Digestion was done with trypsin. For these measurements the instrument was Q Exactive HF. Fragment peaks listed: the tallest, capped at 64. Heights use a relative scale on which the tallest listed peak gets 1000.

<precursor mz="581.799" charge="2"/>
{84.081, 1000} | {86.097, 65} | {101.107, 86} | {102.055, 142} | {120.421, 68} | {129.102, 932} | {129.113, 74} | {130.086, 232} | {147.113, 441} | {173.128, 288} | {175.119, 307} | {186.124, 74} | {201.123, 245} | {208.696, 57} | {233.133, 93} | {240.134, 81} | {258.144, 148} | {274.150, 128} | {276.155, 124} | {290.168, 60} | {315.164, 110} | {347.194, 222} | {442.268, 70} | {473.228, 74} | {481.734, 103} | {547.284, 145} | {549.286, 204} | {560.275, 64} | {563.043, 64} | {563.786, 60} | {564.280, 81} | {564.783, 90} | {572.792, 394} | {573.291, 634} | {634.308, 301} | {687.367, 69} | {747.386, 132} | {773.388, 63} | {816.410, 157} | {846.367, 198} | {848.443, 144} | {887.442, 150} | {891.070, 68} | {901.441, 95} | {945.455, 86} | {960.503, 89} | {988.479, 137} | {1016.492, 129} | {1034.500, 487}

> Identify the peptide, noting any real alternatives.
  KGETLSAEAEK (high)

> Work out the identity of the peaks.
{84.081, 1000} immonium K-NH3 | {86.097, 65} immonium L/I | {101.107, 86} a(1)+ | {102.055, 142} immonium E | {120.421, 68} ? | {129.102, 932} y(1)-H2O+ | {129.113, 74} ? | {130.086, 232} y(1)-NH3+ | {147.113, 441} y(1)+ | {173.128, 288} int. LS-CO | {175.119, 307} ? | {186.124, 74} b(2)+ | {201.123, 245} int. LS | {208.696, 57} ? | {233.133, 93} ? | {240.134, 81} ? | {258.144, 148} y(2)-H2O+ | {274.150, 128} ? | {276.155, 124} y(2)+ | {290.168, 60} ? | {315.164, 110} b(3)+ | {347.194, 222} y(3)+ | {442.268, 70} ? | {473.228, 74} ? | {481.734, 103} ? | {547.284, 145} ? | {549.286, 204} ? | {560.275, 64} ? | {563.043, 64} ? | {563.786, 60} ? | {564.280, 81} ? | {564.783, 90} ? | {572.792, 394} parent-H2O++ | {573.291, 634} parent-NH3++ | {634.308, 301} y(6)+ | {687.367, 69} b(7)+ | {747.386, 132} y(7)+ | {773.388, 63} ? | {816.410, 157} b(8)+ | {846.367, 198} ? | {848.443, 144} y(8)+ | {887.442, 150} b(9)+ | {891.070, 68} ? | {901.441, 95} ? | {945.455, 86} ? | {960.503, 89} ? | {988.479, 137} ? | {1016.492, 129} b(10)+ | {1034.500, 487} y(10)+

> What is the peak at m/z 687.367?
Peak m/z 687.367 -> b(7)+: the first 7 residues (KGETLSA), charge 1+.